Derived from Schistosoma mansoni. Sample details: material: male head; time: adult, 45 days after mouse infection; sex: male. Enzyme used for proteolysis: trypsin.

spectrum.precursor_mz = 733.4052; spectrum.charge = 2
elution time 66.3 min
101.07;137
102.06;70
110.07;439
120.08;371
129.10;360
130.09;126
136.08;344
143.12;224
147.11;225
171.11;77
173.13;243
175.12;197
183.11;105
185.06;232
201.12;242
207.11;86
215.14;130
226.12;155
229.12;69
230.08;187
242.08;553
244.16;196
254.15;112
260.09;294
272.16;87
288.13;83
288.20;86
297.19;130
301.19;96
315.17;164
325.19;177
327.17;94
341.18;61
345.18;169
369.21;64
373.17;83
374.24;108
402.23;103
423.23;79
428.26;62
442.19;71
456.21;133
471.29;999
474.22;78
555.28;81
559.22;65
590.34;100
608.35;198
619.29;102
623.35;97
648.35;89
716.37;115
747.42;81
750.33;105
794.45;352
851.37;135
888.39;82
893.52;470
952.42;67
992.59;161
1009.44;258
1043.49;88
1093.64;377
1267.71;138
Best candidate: DSGITVVSVHPGAVK (0.99)
Modifications: none | Formula: C64H108N18O21 | Precursor error: +1.5 ppm | Cleavages seen: 9 of 14
Ion assignments: 110.07 = imm H, 129.10 = y1-H2O, 130.09 = y1-NH3, 143.12 = internal-GI-CO, 147.11 = y1, 171.11 = internal-GI, 173.13 = internal-TV-CO, 183.11 = internal-TV-H2O, 185.06 = b2-H2O, 201.12 = internal-TV, 215.14 = internal-IT, 226.12 = internal-PGA, 242.08 = b3-H2O, 254.15 = internal-GIT-H2O, 260.09 = b3, 272.16 = internal-GIT, 325.19 = internal-PGAV, 345.18 = a4, 373.17 = b4, 374.24 = y4, 423.23 = internal-VSVH, 456.21 = b5-H2O, 471.29 = y5, 474.22 = b5, 555.28 = b6-H2O, 608.35 = y6, 794.45 = y8, 893.52 = y9, 992.59 = y10, 1093.64 = y11